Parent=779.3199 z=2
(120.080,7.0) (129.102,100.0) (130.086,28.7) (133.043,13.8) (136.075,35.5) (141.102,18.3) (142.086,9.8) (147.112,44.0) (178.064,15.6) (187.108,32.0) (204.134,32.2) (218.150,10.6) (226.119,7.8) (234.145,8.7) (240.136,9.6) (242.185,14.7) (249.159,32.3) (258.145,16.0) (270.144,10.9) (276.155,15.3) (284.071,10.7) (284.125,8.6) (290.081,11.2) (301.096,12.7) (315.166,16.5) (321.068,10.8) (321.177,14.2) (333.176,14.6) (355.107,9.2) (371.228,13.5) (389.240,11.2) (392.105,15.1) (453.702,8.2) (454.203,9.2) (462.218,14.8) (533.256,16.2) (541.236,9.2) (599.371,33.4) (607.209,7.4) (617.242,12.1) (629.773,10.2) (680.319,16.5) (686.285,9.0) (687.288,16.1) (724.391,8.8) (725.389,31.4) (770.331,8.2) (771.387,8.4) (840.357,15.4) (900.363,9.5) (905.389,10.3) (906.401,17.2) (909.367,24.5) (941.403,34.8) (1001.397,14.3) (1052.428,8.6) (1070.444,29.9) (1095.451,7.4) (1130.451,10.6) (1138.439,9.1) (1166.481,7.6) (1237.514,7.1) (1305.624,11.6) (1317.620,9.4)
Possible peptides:
1. ADDK[+58.0055]ETC[+57.0215]FAEEGK - favoured, 70%
Annotation: imm F 120.08, y1-H2O 129.10, y1-NH3 130.09, imm C(cam) 133.04, y1 147.11, y2-NH3 187.11, y2 204.13, y3-H2O 315.17, y3 333.18, y4 462.22, y5 533.26, b5 617.24, y6 680.32, y11^2 686.29, y7 840.36, y8 941.40, y9-H2O 1052.43, y9 1070.44

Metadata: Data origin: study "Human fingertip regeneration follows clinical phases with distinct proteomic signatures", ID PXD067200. Species of origin: Homo sapiens. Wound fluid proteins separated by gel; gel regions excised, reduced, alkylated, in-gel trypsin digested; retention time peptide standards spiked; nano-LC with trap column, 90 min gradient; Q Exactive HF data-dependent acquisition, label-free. The sample was digested using trypsin. Spectra from Q Exactive HF.